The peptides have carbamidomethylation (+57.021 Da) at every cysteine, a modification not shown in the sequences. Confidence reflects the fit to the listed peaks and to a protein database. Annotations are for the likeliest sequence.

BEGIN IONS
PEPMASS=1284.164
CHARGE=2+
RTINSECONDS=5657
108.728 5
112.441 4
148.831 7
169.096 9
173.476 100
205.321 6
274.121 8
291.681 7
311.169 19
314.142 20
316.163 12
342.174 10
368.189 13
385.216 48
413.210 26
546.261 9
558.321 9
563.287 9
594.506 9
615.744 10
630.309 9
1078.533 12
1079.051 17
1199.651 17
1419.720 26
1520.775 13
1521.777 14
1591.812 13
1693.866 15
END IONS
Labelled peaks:
mz,ion
558.321,y6
1199.651,y12
1419.720,y14
1520.775,y15
1591.812,y16
314.142,b5
413.210,b6
563.287,b8-H2O
385.216,a6
316.163,internal PAF
1521.777,y15+i
Matches: {"AGGAGVPAFFTATGYGTLIQEGGSPIK": "fairly confident"}
Mods: none; Molecular formula: C117H179N29O36; Calculated monoisotopic mass: 2566.3068 Da; Explained intensity: 44%; Backbone bonds with an ion: 7 of 26; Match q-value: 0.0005; Measured neutral mass: 2566.313 Da

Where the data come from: The sample was taken from Labeo rohita. Sample conditions: material: intestine tissue; treatment: vehicle (PBS injection); time: 48 hours post infection. The digestion used trypsin. Instrument and fragmentation method: Orbitrap Fusion, HCD.